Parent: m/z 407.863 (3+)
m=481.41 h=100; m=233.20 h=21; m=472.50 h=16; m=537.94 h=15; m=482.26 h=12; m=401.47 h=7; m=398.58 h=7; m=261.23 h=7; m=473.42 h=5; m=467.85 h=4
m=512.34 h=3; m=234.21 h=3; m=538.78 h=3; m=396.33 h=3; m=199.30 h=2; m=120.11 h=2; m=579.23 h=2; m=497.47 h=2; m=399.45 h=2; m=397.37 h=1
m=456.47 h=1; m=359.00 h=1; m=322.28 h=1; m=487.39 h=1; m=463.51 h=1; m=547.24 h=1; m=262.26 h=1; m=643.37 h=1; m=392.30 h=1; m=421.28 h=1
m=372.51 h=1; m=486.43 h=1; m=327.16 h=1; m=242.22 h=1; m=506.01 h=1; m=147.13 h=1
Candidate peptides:
#1 FIC[Carbamidomethyl]GTMDIHK [99%]
PTMs: carbamidomethylation on C3 | Formula: C53H84N14O15S2 | Residues whose order the peaks leave open: G4-M6, I8-K10
What each peak is: 481.41 -> y8^2, 233.20 -> a2, 472.50 -> y8-H2O^2, 537.94 -> y9^2, 401.47 -> y7^2, 261.23 -> b2, 512.34 -> y4, 199.30 -> y3^2

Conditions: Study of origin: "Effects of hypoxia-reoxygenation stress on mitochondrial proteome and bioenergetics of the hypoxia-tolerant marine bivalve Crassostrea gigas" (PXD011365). The origin of the sample is Magallana gigas. Cleaved with trypsin. Fragment masses are of low resolution, good to about 0.5 m/z.